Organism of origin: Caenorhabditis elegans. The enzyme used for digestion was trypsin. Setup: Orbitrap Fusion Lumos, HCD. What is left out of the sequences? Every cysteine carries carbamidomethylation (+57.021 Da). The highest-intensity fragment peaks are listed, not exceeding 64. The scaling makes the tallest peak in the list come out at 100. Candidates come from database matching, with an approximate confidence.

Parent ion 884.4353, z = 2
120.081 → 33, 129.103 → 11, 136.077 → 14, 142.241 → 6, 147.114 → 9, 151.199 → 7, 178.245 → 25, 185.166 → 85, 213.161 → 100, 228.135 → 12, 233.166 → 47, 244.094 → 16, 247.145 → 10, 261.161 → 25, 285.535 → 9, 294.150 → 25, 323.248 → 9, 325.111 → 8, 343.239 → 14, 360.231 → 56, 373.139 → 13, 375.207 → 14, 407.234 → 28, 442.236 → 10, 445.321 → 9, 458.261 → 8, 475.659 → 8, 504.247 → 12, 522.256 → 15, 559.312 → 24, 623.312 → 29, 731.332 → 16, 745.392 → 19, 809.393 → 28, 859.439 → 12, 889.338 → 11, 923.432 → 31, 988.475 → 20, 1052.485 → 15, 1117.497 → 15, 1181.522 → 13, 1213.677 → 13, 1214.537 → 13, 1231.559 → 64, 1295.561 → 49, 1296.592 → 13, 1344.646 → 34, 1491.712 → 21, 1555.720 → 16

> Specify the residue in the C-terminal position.
Lysine, i.e. K.

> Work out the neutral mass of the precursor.
1766.856 Da, the result of (m/z minus 1.00728) times 2.

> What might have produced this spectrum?
LVFLNEENWTDLM(ox)K
Probability: 0.99

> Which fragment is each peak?
213.161 (b2); 185.166 (a2); 1231.559 (y10-CH4SO); 360.231 (b3); 1295.561 (y10); 233.166 (int FL-CO); 1344.646 (y11-CH4SO); 120.081 (immonium F); 923.432 (y7); 623.312 (y5); 407.234 (y3); 809.393 (y6); 294.150 (y2); 261.161 (int FL); 559.312 (y5-CH4SO); 1491.712 (y12-CH4SO); 988.475 (y8-CH4SO); 745.392 (y6-CH4SO); 244.094 (int NE); 1555.720 (y12); 522.256 (y4); 1052.485 (y8); 375.207 (int FLN); 343.239 (y3-CH4SO); 1181.522 (y9); 373.139 (int NEE); 504.247 (y4-H2O); 859.439 (y7-CH4SO); 228.135 (int LN); 129.103 (y1-H2O); 247.145 (int VF); 147.114 (y1); 458.261 (y4-CH4SO)

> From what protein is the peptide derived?
Thioredoxin-related transmembrane protein 1 (dpy-11, G5EC91), residues 26 to 39.

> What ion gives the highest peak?
m/z 213.161 is identified as b2, representing the first 2 residues (LV), charge 1+.

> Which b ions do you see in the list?
b2 and b3.

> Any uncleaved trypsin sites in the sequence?
None were missed.